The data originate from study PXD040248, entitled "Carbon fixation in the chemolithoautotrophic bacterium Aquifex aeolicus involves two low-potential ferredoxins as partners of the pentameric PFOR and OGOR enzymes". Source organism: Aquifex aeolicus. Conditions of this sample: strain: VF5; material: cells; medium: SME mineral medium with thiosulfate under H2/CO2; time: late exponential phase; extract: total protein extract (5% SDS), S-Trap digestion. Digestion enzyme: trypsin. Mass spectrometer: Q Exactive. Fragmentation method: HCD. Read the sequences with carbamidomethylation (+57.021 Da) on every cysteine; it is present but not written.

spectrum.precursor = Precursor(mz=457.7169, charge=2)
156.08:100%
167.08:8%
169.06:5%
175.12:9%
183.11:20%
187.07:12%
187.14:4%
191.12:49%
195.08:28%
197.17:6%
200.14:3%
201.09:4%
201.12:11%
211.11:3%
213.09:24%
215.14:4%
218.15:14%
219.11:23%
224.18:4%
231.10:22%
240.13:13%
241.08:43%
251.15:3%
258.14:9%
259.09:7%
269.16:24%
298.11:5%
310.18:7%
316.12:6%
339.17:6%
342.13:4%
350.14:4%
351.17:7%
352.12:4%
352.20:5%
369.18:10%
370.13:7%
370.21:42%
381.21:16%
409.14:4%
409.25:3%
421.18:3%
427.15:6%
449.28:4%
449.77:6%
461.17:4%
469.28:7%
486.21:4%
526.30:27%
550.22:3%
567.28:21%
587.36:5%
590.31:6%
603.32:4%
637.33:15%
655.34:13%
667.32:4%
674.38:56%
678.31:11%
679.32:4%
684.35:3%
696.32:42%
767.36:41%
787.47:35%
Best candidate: FAEGEYAK (prob. 0.99)
Modified residues: none
Elemental formula: C42H59N9O14
Error: +1.2 ppm
Matched intensity: 28%
Cleavages seen: 5 of 7
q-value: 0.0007
Protein: Large ribosomal subunit protein uL1 (rplA, O67759)
Organism: Aquifex aeolicus
Peptide ends: one end was not made by the enzyme
Assigned peaks: {"218.15": "y2 +AK", "381.21": "y3 +Y", "567.28": "y5 +GE", "696.32": "y6 +E", "767.36": "y7 +A", "219.11": "b2 +FA", "200.14": "y2-18", "201.12": "y2-17", "678.31": "y6-18", "191.12": "a2", "298.11": "int(EGE-18)", "316.12": "int(EGE)", "350.14": "int(GEY)", "421.18": "int(GEYA)"}